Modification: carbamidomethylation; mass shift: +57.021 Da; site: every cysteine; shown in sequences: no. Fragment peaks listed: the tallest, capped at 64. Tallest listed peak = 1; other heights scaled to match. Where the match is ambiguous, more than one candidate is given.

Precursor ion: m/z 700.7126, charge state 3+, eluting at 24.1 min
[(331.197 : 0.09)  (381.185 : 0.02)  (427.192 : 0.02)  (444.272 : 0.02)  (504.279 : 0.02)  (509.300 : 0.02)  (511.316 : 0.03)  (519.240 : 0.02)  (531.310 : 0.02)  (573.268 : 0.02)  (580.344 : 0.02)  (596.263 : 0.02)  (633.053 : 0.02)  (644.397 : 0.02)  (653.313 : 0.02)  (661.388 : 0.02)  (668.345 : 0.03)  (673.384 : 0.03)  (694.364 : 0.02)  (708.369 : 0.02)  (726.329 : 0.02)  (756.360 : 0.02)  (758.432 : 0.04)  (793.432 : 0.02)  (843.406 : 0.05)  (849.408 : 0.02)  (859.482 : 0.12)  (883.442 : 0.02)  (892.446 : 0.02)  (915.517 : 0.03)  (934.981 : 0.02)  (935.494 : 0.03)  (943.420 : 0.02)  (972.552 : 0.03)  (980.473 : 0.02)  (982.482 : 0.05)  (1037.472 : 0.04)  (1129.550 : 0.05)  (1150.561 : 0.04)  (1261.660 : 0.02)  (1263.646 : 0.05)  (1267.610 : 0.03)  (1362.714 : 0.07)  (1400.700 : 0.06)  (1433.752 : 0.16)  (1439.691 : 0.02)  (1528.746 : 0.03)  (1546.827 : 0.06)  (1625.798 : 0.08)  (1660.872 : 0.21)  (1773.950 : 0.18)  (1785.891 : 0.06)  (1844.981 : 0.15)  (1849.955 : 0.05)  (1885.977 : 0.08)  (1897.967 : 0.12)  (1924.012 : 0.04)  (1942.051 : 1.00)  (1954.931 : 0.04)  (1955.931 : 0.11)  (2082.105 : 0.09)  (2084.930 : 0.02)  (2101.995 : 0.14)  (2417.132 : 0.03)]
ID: GTPALNIAVLLGHSHDVTER (prob. 99%)
Modified residues: none
Precursor mass error: +1.7 ppm
Intensity explained: 54%
Bonds covered: 14 of 19
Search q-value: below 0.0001
Source protein: Glutamate receptor ionotropic, NMDA 2A (Grin2a, P35436)
Organism: Mus musculus
Measured neutral mass: 2099.116 Da
Residues whose order the peaks leave open: G1-T2, H15-D16, V17-R20
Fragment annotation: {"y4": 504.279, "y6": 756.360, "y7": 843.406, "y8": 980.473, "y9": 1037.472, "y9++": 519.240, "y10": 1150.561, "y11": 1263.646, "y12": 1362.714, "y13": 1433.752, "y14": 1546.827, "y15": 1660.872, "y16": 1773.950, "y17": 1844.981, "y18": 1942.051, "y13-H2O++": 708.369, "y18-H2O": 1924.012, "internal PALNIA": 580.344}
Likely interfering peptide: GKPPDVSTEAFLTNLSIPSK, 3+, precursor 701.04. Ions: y3 331.197, y5 531.310, y6 644.397, b10 982.482, b11 1129.550

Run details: Taxon: Mus musculus. Sample details: extract: BONCAT-labelled protein enrichment (DBCO beads). Proteins were cut into peptides with trypsin. Spectra were acquired on timsTOF Pro.